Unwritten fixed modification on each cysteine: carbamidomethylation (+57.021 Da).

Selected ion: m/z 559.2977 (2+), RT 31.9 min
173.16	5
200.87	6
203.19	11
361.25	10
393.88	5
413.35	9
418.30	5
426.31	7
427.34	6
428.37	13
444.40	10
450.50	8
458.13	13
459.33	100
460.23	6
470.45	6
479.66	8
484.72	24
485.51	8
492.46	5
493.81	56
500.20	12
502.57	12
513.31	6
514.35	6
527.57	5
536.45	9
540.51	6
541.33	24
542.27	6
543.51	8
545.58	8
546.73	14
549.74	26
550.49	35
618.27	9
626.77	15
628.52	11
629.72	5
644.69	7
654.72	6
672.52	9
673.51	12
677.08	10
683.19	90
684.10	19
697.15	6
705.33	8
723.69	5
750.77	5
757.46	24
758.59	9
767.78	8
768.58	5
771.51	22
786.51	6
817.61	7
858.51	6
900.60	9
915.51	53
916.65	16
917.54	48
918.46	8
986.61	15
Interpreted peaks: y2 203.19, y4 413.35, y6 628.52, y7 757.46, y8 917.54, y8++ 459.33, b3 361.25, b5 618.27, b6 705.33, b8 915.51, b9 986.61, b9++ 493.81, a2 173.16, precursor-H2O++ 550.49, y6 13C 629.72, y7 13C 758.59, b8 13C 916.65, y8 13C 918.46
Top hit: SICEKSPIAL
How sure: 0.99
Calculated monoisotopic mass: 1116.5849 Da | Precursor error: -3.6 ppm | Bonds covered: 7 of 9 | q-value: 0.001 | From protein: Threonine synthase (thrC, P04990) | Residues: 141-150 | Organism: Bacillus subtilis | Measured neutral mass: 1116.581 Da | Residues whose order the peaks leave open: S1-I2, P7-I8

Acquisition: Taxonomy: Bacillus subtilis subsp. subtilis str. 168. Sample conditions: strain: 168 trp+; material: cells (intracellular proteins); extract: Arg-C digest; method: LTQ Orbitrap Elite, CID. The method of fragmentation was CID. Low-resolution MS/MS; allow 0.5 m/z on fragment masses.